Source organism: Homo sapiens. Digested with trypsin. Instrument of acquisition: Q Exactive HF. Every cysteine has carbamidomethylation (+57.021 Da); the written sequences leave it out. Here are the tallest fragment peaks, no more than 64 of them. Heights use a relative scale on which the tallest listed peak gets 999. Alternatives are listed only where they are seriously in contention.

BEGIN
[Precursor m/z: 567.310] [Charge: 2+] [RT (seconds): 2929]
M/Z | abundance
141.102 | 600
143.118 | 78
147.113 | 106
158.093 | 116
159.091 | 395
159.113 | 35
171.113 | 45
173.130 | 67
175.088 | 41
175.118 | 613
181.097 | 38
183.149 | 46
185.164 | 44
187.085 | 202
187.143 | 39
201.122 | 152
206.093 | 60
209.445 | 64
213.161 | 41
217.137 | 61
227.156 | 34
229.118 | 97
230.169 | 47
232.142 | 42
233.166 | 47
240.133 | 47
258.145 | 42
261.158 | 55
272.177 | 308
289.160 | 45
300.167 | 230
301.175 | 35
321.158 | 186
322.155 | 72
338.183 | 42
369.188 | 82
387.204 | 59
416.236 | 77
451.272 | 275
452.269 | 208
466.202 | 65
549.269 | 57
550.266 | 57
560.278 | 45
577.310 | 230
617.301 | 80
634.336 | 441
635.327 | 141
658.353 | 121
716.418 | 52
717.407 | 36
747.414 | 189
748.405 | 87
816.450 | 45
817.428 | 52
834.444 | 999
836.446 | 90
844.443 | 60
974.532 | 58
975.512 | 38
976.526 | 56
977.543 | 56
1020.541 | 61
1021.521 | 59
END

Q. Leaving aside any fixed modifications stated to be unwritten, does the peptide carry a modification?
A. No, none.

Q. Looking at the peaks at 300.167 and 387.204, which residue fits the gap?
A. Gap: 87.037 | Match: serine (S) | Residue mass: 87.032

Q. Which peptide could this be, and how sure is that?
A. LWSLGPGTFR (prob. 0.99)

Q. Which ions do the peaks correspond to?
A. {"143.12": "LG-CO internal", "158.09": "y1-NH3", "159.09": "immonium W", "171.11": "LG internal", "173.13": "SL-CO internal", "175.12": "y1", "201.12": "SL internal", "240.13": "SLG-H2O internal", "258.15": "SLG internal", "272.18": "a2", "289.16": "y5 2+", "300.17": "b2", "369.19": "b3-H2O", "387.20": "b3", "560.28": "y5-NH3", "577.31": "y5", "617.30": "y6-NH3", "634.34": "y6", "747.41": "y7", "816.45": "y8-H2O", "817.43": "y8-NH3", "834.44": "y8", "1020.54": "y9"}

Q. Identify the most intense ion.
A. The annotation at m/z 834.444 is y8, which stands for the last 8 residues (SLGPGTFR), charge 1+.

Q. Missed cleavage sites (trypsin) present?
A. No missed sites.